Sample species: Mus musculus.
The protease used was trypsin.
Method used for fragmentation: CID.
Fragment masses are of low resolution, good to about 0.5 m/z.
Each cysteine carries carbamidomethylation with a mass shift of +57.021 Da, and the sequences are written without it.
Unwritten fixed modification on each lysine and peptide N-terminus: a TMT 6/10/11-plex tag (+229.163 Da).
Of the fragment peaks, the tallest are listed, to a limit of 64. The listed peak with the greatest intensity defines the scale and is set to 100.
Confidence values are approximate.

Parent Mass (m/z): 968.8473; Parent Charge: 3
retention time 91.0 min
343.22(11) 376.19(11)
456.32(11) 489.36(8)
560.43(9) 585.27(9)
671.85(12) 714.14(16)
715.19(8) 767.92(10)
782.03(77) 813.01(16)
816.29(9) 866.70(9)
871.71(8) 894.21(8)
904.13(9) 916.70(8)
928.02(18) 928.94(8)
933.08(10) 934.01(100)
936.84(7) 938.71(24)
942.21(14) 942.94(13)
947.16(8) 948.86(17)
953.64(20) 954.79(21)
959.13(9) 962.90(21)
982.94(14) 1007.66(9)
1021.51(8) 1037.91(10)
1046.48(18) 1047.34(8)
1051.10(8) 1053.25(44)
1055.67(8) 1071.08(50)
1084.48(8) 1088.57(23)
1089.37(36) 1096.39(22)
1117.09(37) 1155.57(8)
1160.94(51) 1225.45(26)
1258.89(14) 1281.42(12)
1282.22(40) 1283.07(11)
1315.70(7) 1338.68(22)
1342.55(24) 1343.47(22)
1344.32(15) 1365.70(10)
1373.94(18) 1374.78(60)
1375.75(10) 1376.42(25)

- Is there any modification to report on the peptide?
  None to report.

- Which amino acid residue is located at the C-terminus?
  Arginine (R).

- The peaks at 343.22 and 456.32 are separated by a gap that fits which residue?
  gap=113.10; residue=leucine or isoleucine (L/I); residue mass=113.08

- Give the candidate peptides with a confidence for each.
  LLEEVQACFSRPPSVVVSCAGITR 99%

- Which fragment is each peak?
  343.22 (b1); 456.32 (b2); 585.27 (b3); 671.85 (y13 2+); 714.14 (b4); 715.19 (b4 M+1); 782.03 (b11 2+); 866.70 (y16 2+); 947.16 (y17 2+); 982.94 (y18 2+); 1021.51 (b16 2+); 1046.48 (y19 2+); 1071.08 (b17 2+); 1096.39 (y20 2+); 1155.57 (b8-NH3); 1160.94 (y21 2+); 1225.45 (y22 2+); 1258.89 (b21 2+); 1281.42 (y23 2+); 1342.55 (y13); 1343.47 (y13 M+1); 1365.70 (b23 2+)

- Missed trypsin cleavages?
  Zero missed sites.

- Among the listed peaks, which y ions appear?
  y13, y16, y17, y18, y19, y20, y21, y22 and y23.